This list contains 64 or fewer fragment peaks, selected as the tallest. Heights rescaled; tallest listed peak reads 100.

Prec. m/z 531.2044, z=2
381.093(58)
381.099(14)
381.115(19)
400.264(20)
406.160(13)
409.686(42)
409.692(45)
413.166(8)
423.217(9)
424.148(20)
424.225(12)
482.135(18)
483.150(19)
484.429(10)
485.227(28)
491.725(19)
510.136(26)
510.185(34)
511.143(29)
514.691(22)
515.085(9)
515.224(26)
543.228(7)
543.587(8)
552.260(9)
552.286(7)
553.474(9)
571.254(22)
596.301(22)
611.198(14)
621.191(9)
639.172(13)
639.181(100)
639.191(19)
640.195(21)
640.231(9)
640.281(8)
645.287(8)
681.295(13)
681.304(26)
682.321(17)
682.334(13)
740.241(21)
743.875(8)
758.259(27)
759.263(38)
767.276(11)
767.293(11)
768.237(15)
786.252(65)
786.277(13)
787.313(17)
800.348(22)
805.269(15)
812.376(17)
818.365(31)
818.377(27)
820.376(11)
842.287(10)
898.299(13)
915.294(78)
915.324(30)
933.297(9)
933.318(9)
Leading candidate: Y[+79.9663]HEEFEK
Conf.: 0.99
Mods: phosphorylation on Y1 | Molecular formula: C45H61N10O18P | Precursor mass error: +3.7 ppm | Explained intensity: 38% | Cleavages seen: 6 of 6 | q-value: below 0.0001 | Source protein: LIM and SH3 domain protein 1 (LASP1, Q14847) | Location: 122-128 | Species: Homo sapiens | Neutral mass: 1060.394 Da
Peak assignments:
639.181  b4+
915.294  b6+
786.252  b5+
381.093  b2+
409.686  y6++
818.365  y6+
510.136  b3+
681.304  y5+
800.348  y6-H2O+
482.135  a3+
768.237  b5-H2O+
406.160  internal-EEF
552.260  y4+
423.217  y3+

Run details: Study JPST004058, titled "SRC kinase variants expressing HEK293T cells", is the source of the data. Sample from Homo sapiens. Sample conditions: strain: HEK293T; material: cell lysate; extract: TiO2 phosphopeptide enrichment. Proteins were digested with trypsin.